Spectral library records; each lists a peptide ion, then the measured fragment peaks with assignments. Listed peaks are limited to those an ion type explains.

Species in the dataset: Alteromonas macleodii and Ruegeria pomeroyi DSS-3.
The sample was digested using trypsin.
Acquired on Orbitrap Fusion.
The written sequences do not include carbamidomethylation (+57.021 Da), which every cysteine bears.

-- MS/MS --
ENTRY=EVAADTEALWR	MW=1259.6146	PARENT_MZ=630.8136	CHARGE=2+
m/z (Th)	RA	assignment
158.092	8	y1-NH3
175.119	54	y1
201.123	100	a2
211.107	21	b2-H2O
229.118	37	b2
258.108	12	int(AAD)
282.144	31	b3-H2O
300.154	23	b3
344.172	8	y2-NH3
353.182	5	b4-H2O
361.197	15	y2
417.160	5	int(ADTE)
436.714	5	y7-H2O++
474.284	12	y3
545.319	29	y4
674.355	18	y5
775.408	42	y6
872.425	9	y7-H2O
890.435	53	y7
961.471	36	y8
Confidence: 99%

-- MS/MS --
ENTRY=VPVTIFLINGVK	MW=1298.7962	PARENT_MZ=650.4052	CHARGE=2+
m/z (Th)	RA	assignment
169.133	100	a2
173.128	6	int(VT-CO)
187.143	9	int(TI-CO)
197.128	99	b2
199.180	2	int(LI-CO)
201.123	19	int(VT)
215.139	8	int(TI)
227.175	1	int(LI)
228.134	2	int(IN)
233.164	3	int(IF-CO)
261.159	7	int(IF)
271.140	5	int(NGV)
278.187	2	b3-H2O
280.165	22	int(PVT-H2O)
285.154	3	int(ING)
296.196	15	b3
298.175	30	int(PVT)
303.202	10	y3
362.207	11	int(TIF)
369.251	1	a4
374.243	5	int(IFL)
379.233	13	b4-H2O
397.244	11	b4
400.220	7	y4-NH3
411.260	7	int(PVTI)
417.245	28	y4
475.288	7	int(TIFL)
492.316	3	b5-H2O
513.304	1	y5-NH3
530.329	20	y5
558.328	4	int(PVTIF)
591.864	9	y11-H2O++
600.868	12	y11++
643.413	23	y6
671.412	4	int(PVTIFL)
773.454	4	y7-NH3
790.481	63	y7
903.566	26	y8
986.596	1	y9-H2O
987.590	5	y9-NH3
1004.611	90	y9
1103.679	32	y10
1200.738	7	y11
Confidence: 99%

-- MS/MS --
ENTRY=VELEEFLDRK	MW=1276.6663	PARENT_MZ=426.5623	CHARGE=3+
m/z (Th)	RA	assignment
201.123	71	a2
215.138	100	int(EL-CO)
225.123	15	int(EL-H2O)
229.118	31	b2
231.096	4	int(EE-CO)
241.081	17	int(EE-H2O)
243.133	40	int(EL)
249.121	3	int(EF-CO)
259.092	14	int(EE)
277.118	3	int(EF)
286.187	5	y2-NH3
303.213	43	y2
354.166	7	int(ELE-H2O)
372.175	5	int(ELE)
395.215	14	y6-H2O++
401.217	3	y3-NH3
404.222	11	y6++
418.239	27	y3
459.735	21	y7-H2O++
468.743	12	y7++
525.284	17	y8++
531.323	44	y4
580.800	12	y9-H2O++
589.805	5	y9++
678.393	47	y5
789.420	16	y6-H2O
790.405	5	y6-NH3
807.435	48	y6
918.472	6	y7-H2O
919.454	5	y7-NH3
936.477	33	y7
Confidence: 99%

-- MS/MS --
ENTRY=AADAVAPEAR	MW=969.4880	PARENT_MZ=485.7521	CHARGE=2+
m/z (Th)	RA	assignment
159.076	12	int(AD-CO)
169.098	7	int(AP)
171.113	10	int(AV)
175.119	33	y1
187.071	33	int(AD)
246.156	28	y2
258.109	74	b3
301.152	9	a4
329.145	40	b4
472.251	57	y4
543.289	100	y5
642.355	51	y6
713.393	33	y7
828.421	27	y8
Confidence: 99%